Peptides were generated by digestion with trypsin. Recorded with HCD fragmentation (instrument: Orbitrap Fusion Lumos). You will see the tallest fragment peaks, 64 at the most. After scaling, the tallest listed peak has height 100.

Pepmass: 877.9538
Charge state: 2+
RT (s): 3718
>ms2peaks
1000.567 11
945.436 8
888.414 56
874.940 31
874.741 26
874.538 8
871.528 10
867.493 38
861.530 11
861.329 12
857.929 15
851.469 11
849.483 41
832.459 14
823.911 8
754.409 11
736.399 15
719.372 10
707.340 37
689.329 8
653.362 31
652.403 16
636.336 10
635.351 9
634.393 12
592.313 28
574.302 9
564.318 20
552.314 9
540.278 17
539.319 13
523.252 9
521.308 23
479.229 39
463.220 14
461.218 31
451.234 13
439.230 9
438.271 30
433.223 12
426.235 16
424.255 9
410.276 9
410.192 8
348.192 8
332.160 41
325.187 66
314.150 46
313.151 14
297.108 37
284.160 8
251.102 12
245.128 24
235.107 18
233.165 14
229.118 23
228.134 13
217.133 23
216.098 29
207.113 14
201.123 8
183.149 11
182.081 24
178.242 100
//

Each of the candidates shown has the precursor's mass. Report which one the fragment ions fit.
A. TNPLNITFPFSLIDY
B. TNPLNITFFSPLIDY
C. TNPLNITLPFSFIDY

Choice C (TNPLNITLPFSFIDY).

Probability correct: 99%
Ions assigned:
int. NPL: 325.187
y7: 888.414
int. PFS-18: 314.150
int. PFS: 332.160
b8-18: 849.483
int. PFSF: 479.229
b8: 867.493
y2: 297.108
int. PFSFID: 707.340
b6: 653.362
int. PLNI: 438.271
b2: 216.098
int. PFSFI: 592.313
y1: 182.081
b5: 540.278
b4: 426.235
int. PLNITL: 652.403
b7-18: 736.399
b3: 313.151
int. SFID: 463.220
int. PLNIT: 539.319
b7: 754.409
b6-17: 636.336
b6-18: 635.351
int. NPLN: 439.230
b5-17: 523.252
y3: 410.192
int. SFI: 348.192